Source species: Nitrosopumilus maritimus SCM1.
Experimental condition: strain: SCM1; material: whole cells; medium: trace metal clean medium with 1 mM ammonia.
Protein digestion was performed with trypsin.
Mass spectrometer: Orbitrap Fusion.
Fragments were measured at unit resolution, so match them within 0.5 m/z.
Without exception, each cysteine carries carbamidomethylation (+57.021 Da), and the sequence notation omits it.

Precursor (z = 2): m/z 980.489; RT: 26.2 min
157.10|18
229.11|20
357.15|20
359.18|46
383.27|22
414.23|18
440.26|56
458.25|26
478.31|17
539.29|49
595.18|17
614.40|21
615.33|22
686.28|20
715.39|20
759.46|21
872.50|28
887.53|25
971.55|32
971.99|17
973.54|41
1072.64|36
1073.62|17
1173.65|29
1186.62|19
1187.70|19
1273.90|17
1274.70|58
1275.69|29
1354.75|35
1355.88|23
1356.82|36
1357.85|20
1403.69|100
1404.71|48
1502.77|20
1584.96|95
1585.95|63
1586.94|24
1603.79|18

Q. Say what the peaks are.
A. 359.18 y(3); 872.50 y(7); 973.54 y(8); 1072.64 y(9); 1173.65 y(10); 1274.70 y(11); 1403.69 y(12); 1502.77 y(13); 1603.79 y(14); 229.11 b(2); 357.15 b(3); 458.25 b(4); 686.28 b(6); 1187.70 b(11); 440.26 b(4)-18; 539.29 b(5)-18; 759.46 a(7); 478.31 y(4)-18 or y(8)-18^2+; 971.55 precursor-18^2+; 1073.62 y(9) 13C; 1275.69 y(11) 13C; 1404.71 y(12) 13C

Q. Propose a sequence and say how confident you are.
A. DLQTVETTVTVNYHPDK
Match confidence: almost certain, 99%

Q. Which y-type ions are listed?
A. y3, y7, y8, y9, y10, y11, y12, y13 and y14.

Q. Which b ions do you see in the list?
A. b2, b3, b4, b6 and b11.

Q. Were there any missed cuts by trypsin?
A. There are none.

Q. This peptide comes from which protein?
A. Band 7 protein (Nmar_0825, A9A5L0), residues 95 to 111.